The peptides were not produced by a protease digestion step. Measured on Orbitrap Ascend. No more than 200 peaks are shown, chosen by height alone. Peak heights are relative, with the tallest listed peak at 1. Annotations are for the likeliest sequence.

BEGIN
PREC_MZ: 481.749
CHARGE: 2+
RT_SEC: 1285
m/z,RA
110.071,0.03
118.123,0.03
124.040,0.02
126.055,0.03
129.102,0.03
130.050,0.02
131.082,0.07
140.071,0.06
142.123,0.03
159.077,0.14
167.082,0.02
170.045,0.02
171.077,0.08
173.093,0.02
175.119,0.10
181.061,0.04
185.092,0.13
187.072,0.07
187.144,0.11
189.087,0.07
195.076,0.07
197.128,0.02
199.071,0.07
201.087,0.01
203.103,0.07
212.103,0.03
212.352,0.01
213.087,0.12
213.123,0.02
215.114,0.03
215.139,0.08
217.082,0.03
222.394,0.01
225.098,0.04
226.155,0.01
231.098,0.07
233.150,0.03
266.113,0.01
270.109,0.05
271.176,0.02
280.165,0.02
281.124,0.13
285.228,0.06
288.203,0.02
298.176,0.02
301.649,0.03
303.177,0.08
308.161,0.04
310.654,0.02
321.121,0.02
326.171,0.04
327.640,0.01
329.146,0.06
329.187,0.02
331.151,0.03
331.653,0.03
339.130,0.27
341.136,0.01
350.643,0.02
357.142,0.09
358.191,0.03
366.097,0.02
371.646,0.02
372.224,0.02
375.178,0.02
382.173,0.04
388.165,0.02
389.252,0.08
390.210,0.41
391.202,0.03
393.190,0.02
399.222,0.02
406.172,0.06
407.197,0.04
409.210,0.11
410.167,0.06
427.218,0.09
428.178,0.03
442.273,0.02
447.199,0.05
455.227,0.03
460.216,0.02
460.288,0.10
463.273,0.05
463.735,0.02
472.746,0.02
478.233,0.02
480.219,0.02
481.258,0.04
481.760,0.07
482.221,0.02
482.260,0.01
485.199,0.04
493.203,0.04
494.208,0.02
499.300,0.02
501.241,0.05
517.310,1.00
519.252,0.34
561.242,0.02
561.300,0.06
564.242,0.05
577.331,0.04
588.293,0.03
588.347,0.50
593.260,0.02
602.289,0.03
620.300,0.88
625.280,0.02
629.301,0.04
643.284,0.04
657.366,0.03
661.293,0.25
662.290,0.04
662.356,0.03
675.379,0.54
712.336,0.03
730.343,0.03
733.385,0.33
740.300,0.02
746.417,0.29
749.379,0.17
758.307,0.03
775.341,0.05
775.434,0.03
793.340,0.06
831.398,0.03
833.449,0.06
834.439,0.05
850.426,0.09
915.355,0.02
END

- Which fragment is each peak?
  y(1)	175.119
a(2)	189.087
b(2)-H2O	199.071
b(2)	217.082
b(3)-H2O	270.109
y(2)-NH3	271.176
y(2)	288.203
y(7)-H2O^2	329.187
b(4)-H2O	357.142
y(3)-NH3	372.224
y(3)	389.252
b(5)-H2O	428.178
y(4)-H2O	442.273
y(4)	460.288
prec-H2O^2	472.746
b(6)-H2O	485.199
y(5)-H2O	499.300
y(5)	517.310
y(6)	588.347
y(7)-H2O	657.366
y(7)	675.379
y(8)	746.417
y(9)	833.449

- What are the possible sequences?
  ESASAGATLR, 99%